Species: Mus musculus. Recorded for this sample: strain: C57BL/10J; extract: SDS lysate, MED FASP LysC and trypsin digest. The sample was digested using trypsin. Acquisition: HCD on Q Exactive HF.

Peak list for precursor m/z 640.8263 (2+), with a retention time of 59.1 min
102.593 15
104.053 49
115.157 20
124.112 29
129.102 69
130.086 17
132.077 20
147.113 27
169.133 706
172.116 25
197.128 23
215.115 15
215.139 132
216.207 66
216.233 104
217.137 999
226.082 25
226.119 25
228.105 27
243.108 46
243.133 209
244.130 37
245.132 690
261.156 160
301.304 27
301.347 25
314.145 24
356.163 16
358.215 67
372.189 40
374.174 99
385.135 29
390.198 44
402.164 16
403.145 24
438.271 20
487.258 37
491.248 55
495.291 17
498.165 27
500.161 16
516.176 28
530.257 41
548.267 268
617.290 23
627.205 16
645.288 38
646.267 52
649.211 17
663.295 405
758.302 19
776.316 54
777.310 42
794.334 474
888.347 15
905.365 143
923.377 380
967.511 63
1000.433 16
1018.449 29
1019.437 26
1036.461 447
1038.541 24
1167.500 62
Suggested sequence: not identified
Neutral mass: 1279.638 Da
Part of the spectrum fits: LMIEMDGTENK [z=2] - 147.113 y1; 245.132 b2; 261.156 y2; 358.215 b3; 390.198 y3; 487.258 b4; 491.248 y4; 548.267 y5; 663.295 y6; 794.334 y7; 923.377 y8; 1036.461 y9; 1167.500 y10